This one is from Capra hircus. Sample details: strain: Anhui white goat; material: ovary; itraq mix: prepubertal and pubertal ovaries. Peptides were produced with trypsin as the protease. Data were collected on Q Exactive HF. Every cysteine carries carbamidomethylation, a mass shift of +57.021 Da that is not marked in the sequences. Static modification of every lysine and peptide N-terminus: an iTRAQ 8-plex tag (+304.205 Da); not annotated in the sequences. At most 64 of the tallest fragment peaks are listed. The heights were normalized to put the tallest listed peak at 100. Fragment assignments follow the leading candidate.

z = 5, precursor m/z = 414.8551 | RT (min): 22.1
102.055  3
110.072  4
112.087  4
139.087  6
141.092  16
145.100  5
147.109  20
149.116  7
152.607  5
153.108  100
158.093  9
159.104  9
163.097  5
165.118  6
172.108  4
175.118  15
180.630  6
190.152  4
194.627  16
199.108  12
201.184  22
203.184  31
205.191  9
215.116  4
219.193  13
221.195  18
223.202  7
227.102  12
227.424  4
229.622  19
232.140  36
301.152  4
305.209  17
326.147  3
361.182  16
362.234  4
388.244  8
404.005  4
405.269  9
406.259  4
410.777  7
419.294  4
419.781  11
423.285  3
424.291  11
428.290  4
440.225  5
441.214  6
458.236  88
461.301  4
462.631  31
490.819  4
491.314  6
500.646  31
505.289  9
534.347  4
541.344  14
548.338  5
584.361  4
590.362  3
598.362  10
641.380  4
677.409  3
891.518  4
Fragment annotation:
m/z 102.055: imm. E
m/z 112.087: imm. R-NH3
m/z 158.093: y1-NH3
m/z 175.118: y1
m/z 215.116: y2-NH3
m/z 229.622: y4^2
m/z 232.140: y2
m/z 361.182: y3
m/z 406.259: b1
m/z 410.777: b2-H2O^2
m/z 419.781: b2^2
m/z 424.291: b3^3
m/z 440.225: y4-H2O
m/z 441.214: y4-NH3
m/z 458.236: y4
m/z 462.631: b4^3
m/z 500.646: b5^3
Proposed sequence: TKKDNIPEGR (prob. 0.99)
Calculated monoisotopic mass: 2069.2361 Da; Error: +1.4 ppm; Order taken from the database: none